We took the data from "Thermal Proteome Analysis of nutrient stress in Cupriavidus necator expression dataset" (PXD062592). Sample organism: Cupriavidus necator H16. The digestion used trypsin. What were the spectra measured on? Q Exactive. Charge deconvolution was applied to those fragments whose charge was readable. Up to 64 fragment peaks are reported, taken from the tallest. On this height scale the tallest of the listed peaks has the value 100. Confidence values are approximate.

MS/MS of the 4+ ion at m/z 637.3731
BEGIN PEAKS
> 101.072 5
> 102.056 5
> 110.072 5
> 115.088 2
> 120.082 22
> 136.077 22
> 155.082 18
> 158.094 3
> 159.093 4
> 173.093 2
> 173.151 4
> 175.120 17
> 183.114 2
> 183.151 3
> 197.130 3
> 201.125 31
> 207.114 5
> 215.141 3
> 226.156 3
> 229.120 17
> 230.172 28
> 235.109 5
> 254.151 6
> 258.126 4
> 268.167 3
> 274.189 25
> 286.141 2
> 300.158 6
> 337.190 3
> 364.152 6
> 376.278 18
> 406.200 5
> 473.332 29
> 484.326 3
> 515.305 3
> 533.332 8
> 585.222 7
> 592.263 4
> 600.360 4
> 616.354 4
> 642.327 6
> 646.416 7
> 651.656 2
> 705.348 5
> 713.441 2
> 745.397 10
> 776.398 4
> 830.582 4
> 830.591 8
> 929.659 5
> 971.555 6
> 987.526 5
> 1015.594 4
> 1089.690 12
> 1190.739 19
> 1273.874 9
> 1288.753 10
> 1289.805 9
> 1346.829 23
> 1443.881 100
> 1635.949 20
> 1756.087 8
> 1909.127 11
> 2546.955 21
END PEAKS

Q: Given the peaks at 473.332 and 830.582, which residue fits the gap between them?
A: The difference is 357.250, which corresponds to lysine (K) with a TMT 6/10/11-plex tag, residue mass 357.258.

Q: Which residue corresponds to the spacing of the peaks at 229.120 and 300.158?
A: Peak-to-peak difference 71.038; matches alanine (A), residue mass 71.037.

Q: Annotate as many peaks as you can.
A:
376.28  y1+ +K(+229.16)
473.33  y2+ +P
830.58  y3+ +K(+229.16)
929.66  y4+ +V
1089.69  y5+ +C(+57.02)
1190.74  y6+ +T
1289.81  y7+ +V
1346.83  y8+ +G
1443.88  y9+ +P
229.12  b2+ +DL
300.16  b3+ +A
592.26  b5+ +YE
705.35  b6+ +L
713.44  y9-H2O++
201.13  a2+
155.08  int PG
173.09  int TA
197.13  int IT-H2O
207.11  int AY-CO
215.14  int IT
235.11  int AY
254.15  int PGV
268.17  int IPG
364.15  int AYE
406.20  int YEL
102.06  imm(E)
136.08  imm(Y)
230.17  tag ion

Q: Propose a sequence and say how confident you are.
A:
1) DLAYELITAIPGVTC(+57.02)VK(+229.16)PK(+229.16), 0.99

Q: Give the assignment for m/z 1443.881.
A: The ion at m/z 1443.881 is y9+, corresponding to the last 9 residues (PGVTCVKPK), charge 1+.

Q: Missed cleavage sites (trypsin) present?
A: Missed cleavages: none.